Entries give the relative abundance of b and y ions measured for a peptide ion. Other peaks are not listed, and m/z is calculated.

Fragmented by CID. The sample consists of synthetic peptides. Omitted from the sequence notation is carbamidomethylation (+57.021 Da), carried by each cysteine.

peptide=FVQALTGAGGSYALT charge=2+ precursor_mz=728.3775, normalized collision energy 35
233.150: 3 [y2]
375.203: 5 [b3]
446.240: 7 [b4]
467.250: 2 [y4]
554.282: 2 [y5]
559.324: 33 [b5]
611.304: 9 [y6]
660.372: 32 [b6]
668.325: 100 [y7]
717.393: 3 [b7]
739.362: 2 [y8]
788.430: 30 [b8]
796.384: 24 [y9]
845.452: 8 [b9]
897.431: 48 [y10]
902.473: 3 [b10]
989.505: 6 [b11]
1010.515: 7 [y11]
1081.552: 6 [y12]
1152.568: 3 [b12]
1223.605: 26 [b13]
1336.690: 3 [b14]

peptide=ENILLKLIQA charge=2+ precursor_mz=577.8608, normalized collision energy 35
218.114: 33 [y2]
244.093: 22 [b2]
357.177: 22 [b3]
444.282: 22 [y4]
470.261: 22 [b4]
533.337: 44 [b9²⁺]
583.345: 22 [b5]
685.461: 56 [y6]
798.545: 56 [y7]
824.524: 22 [b7]
911.629: 22 [y8]
937.608: 100 [b8]

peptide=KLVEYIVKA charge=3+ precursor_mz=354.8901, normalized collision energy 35
159.113: 2 [y3²⁺]
215.655: 28 [y4²⁺]
218.150: 3 [y2]
235.652: 8 [b4²⁺]
242.186: 2 [b2]
297.186: 23 [y5²⁺]
317.218: 100 [y3]
341.255: 5 [b3]
373.726: 44 [b6²⁺]
411.242: 3 [y7²⁺]
423.260: 4 [b7²⁺]
430.302: 49 [y4]
470.297: 50 [b4]
487.308: 6 [b8²⁺]
593.366: 14 [y5]
633.361: 60 [b5]

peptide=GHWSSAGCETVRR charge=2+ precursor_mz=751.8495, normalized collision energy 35
313.638: 6 [b6²⁺]
331.220: 6 [y2]
381.167: 42 [b3]
430.288: 9 [y3]
468.199: 18 [b4]
474.738: 6 [y8²⁺]
531.336: 64 [y4]
555.231: 18 [b5]
561.770: 9 [y10²⁺]
626.268: 36 [b6]
654.809: 100 [y11²⁺]
660.379: 18 [y5]
664.794: 21 [b12²⁺]
683.290: 24 [b7]
723.339: 30 [y12²⁺]
843.320: 12 [b8]
877.431: 15 [y7]
948.468: 9 [y8]
972.363: 45 [b9]
1035.500: 9 [y9]
1073.411: 3 [b10]
1122.532: 18 [y10]
1172.479: 9 [b11]
1308.611: 9 [y11]
1328.580: 97 [b12]